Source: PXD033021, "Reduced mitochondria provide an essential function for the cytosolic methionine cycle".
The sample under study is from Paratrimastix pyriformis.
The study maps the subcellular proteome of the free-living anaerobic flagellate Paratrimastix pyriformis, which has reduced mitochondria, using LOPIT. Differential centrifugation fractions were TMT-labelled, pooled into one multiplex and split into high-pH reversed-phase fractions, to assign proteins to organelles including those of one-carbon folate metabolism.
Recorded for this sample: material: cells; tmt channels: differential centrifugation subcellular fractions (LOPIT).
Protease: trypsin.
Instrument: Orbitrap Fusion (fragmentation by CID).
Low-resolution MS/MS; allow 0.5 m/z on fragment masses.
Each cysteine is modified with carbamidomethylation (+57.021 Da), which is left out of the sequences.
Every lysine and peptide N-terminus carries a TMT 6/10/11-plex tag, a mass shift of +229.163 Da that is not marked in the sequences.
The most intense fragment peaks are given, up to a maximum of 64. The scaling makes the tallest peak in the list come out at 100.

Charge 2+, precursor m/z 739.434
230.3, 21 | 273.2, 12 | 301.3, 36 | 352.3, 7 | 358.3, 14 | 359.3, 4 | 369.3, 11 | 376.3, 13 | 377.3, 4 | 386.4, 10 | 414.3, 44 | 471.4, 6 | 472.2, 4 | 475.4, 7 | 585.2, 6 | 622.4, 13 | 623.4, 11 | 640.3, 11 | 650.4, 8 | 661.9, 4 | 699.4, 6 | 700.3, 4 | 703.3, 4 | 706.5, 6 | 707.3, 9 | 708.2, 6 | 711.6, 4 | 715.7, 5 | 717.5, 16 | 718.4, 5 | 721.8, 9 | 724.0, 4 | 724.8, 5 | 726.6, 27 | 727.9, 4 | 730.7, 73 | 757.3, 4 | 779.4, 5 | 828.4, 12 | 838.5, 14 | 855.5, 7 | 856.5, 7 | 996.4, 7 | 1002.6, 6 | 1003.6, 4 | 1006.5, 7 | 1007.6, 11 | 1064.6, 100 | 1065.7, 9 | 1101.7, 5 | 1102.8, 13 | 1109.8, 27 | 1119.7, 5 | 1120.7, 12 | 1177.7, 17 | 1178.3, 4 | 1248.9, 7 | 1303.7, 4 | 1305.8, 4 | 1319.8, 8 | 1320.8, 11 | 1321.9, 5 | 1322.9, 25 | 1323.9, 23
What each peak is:
y3 369.3
y6 650.4
y8 838.5
y10 1064.6
y11 1177.7
b1 301.3
b2 414.3
b4 640.3
b6 828.4
b9 1109.8
b11 1303.7
y3-NH3 352.3
b4-H2O 622.4
a1 273.2
a2 386.4
precursor-H2O 2+ 730.7
y10 13C 1065.7
Ranking: {"ALPETSPALPPR": "99%"}
Modifications: only the fixed ones | Monoisotopic mass: 1476.8503 Da | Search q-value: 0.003 | Protein: HECT E3 ubiquitin ligase (PAPYR_11101, A0ABQ8U8Q8) | Location: 2177-2188 | Residues whose order the peaks leave open: P3-E4, T5-S6, P7-L9